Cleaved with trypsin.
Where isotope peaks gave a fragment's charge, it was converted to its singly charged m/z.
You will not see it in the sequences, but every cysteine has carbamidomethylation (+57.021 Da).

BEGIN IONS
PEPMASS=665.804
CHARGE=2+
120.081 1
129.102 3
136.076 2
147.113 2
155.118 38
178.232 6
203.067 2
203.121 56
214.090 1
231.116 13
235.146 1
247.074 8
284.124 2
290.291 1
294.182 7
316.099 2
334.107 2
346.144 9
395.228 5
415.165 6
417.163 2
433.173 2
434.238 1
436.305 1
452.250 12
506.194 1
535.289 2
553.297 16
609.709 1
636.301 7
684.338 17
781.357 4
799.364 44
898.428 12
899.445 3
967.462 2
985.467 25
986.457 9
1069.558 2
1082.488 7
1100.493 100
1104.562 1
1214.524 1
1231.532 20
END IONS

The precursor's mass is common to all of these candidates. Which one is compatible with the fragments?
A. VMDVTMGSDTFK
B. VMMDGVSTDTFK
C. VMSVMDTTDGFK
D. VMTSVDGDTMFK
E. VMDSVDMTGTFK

E fits best. Number of matched b and y ions: 8 for A, 6 for B, 5 for C, 5 for D and 14 for E.

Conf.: very strong
Peak identities: {"120.08": "immonium F", "129.10": "y1-H2O+", "147.11": "y1+", "203.07": "int DS", "203.12": "a2+", "231.12": "b2+", "247.07": "int MD", "294.18": "y2+", "316.10": "int MDS-H2O", "334.11": "int MDS", "346.14": "b3+", "395.23": "y3+", "415.17": "b4-H2O+", "417.16": "int DSVD", "433.17": "b4+", "434.24": "y4-H2O+", "452.25": "y4+", "535.29": "y5-H2O+", "553.30": "y5+", "684.34": "y6+", "781.36": "y7-H2O+", "799.36": "y7+", "898.43": "y8+", "967.46": "y9-H2O+", "985.47": "y9+", "1082.49": "y10-H2O+", "1100.49": "y10+", "1231.53": "y11+"}